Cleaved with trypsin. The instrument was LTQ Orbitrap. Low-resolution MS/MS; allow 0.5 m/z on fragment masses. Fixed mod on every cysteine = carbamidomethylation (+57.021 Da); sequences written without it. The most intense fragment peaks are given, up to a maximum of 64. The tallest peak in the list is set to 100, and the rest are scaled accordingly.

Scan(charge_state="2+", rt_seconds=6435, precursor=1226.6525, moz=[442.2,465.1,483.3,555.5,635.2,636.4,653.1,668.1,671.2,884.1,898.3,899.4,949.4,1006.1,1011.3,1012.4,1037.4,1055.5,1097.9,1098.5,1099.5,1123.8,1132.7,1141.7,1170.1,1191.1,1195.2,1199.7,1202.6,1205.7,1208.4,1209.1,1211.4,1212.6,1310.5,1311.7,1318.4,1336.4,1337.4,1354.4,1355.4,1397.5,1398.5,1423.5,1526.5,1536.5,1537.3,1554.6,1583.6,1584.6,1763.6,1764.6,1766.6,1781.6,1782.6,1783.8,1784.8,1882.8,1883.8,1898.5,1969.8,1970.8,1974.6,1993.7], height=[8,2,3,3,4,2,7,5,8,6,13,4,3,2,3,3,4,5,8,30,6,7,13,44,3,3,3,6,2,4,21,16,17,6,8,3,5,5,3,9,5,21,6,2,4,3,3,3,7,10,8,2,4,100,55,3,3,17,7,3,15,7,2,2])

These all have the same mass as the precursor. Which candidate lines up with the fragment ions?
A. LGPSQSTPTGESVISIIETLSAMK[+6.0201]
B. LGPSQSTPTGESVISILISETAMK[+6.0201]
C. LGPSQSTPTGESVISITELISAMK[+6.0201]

C: LGPSQSTPTGESVISITELISAMK[+6.0201]. b and y ion matches: 21 for A, 18 for B and 23 for C.

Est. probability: 99%
Explained peaks: {"442.2": "y4", "668.1": "y6", "898.3": "y8", "1011.3": "y9", "1098.5": "y10", "1211.4": "y11", "1310.5": "y12", "1397.5": "y13", "1583.6": "y15", "1781.6": "y17", "1882.8": "y18", "1969.8": "y19", "1141.7": "y22++", "1170.1": "y23++", "671.2": "b7", "1055.5": "b11", "1354.4": "b14", "1554.6": "b16", "1784.8": "b18", "1763.6": "y17-H2O", "465.1": "b5-H2O", "653.1": "b7-H2O", "1037.4": "b11-H2O", "1336.4": "b14-H2O", "1423.5": "b15-H2O", "1536.5": "b16-H2O", "1766.6": "b18-H2O", "1993.7": "b20-NH3", "899.4": "y8 13C", "1099.5": "y10 13C", "1212.6": "y11 13C", "1355.4": "b14 13C", "1398.5": "y13 13C", "1764.6": "y17-H2O 13C", "1782.6": "y17 13C", "1883.8": "y18 13C", "1970.8": "y19 13C"}